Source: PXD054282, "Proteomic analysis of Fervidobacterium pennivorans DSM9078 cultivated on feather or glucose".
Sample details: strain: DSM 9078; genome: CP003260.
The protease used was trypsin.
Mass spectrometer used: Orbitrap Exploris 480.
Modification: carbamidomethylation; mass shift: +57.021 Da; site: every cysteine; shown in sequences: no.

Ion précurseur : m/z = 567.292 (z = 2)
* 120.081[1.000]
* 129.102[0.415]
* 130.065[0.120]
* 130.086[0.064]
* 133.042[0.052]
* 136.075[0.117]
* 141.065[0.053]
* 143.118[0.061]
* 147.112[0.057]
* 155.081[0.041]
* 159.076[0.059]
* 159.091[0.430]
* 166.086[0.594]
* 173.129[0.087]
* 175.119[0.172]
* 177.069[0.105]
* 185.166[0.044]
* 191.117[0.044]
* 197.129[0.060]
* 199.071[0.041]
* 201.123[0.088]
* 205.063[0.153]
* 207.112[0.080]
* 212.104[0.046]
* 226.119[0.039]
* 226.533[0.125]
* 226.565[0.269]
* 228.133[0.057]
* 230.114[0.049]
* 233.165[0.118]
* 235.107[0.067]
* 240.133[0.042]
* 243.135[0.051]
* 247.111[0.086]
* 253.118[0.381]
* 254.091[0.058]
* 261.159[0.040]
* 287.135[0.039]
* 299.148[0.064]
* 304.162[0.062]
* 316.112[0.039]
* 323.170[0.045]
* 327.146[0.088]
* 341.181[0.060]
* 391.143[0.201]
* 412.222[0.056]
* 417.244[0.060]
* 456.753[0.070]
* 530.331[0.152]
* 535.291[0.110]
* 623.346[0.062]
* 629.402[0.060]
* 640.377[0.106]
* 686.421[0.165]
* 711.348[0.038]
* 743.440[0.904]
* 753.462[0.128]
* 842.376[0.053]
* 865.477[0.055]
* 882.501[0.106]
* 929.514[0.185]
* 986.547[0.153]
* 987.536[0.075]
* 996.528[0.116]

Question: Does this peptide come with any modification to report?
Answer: Yes, it carries oxidation on M1.

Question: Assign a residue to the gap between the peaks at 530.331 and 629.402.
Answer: The spacing comes out at 99.071. That corresponds to valine (V), residue mass 99.068.

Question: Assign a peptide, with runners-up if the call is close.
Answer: M[Oxidation]GWGGVLIER (0.99)

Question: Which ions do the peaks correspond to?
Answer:
ion	m/z
b2-CH4SO	141.065
Imm-W	159.091
y1	175.119
a2	177.069
b2	205.063
y2-NH3	287.135
y2	304.162
b3-CH4SO	327.146
b3	391.143
y3	417.244
y8-NH3++	456.753
y4	530.331
precursor-CH4SO++	535.291
y5	629.402
y6	686.421
y7	743.440
y8	929.514
y9	986.547

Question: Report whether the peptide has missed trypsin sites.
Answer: None.

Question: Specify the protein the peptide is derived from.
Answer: ABC-type dipeptide transport system, periplasmic component (Ferpe_1837, H9UEE5), residues 63 to 72.

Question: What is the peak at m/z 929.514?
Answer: The annotation at m/z 929.514 is y8, which stands for the last 8 residues (WGGVLIER), charge 1+.

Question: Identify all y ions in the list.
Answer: y1, y2, y3, y4, y5, y6, y7, y8 and y9.